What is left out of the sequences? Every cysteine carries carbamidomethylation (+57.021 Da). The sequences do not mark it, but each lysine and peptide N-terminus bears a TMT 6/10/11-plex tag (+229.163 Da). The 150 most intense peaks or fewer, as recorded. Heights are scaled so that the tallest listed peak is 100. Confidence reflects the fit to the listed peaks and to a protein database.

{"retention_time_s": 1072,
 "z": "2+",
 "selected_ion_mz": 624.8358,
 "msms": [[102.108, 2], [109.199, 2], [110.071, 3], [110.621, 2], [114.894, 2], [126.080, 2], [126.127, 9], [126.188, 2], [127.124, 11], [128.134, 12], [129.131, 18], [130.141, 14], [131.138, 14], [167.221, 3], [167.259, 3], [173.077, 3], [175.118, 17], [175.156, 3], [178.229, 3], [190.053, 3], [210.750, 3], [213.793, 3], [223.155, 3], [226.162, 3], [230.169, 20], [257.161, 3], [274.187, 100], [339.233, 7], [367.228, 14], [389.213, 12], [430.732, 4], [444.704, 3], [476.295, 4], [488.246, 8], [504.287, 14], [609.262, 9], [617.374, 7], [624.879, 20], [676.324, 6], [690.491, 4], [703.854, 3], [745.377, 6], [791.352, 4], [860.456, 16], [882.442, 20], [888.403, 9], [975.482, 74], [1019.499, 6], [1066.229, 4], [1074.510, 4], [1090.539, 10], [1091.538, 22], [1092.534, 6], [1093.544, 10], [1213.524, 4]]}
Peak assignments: 110.07: immonium H | 126.13: tag reporter | 127.12: tag reporter | 128.13: tag reporter | 129.13: tag reporter | 130.14: tag reporter | 131.14: tag reporter | 175.12: y1 | 230.17: intact tag | 257.16: y2-NH3 | 274.19: y2 | 339.23: a1 | 367.23: b1 | 389.21: y3 | 430.73: b5++ | 476.30: a2 | 488.25: b6++ | 504.29: b2 | 617.37: b3 | 745.38: y6 | 860.46: b5 | 882.44: y7 | 975.48: b6
Sequence: HHLQDDVR (99%)
Chemical formula: C50[13C]4H86N17[15N]O16 | Calculated mass: 1247.6574 Da | Share of listed intensity explained: 71% | Bonds covered: 6 of 7 | Protein: Prostaglandin E synthase 2 (PTGES2, A0ABI7YMH3) | Stretches of unproven order: Q4-D5

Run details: The sample was prepared from Felis catus. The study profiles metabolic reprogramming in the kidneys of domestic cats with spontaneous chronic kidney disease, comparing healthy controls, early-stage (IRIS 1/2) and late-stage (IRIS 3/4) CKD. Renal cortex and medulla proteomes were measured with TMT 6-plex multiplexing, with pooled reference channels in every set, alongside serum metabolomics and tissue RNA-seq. Conditions of this sample: material: kidney cortex. Proteins were digested with trypsin. Instrument of acquisition: Orbitrap Fusion Lumos.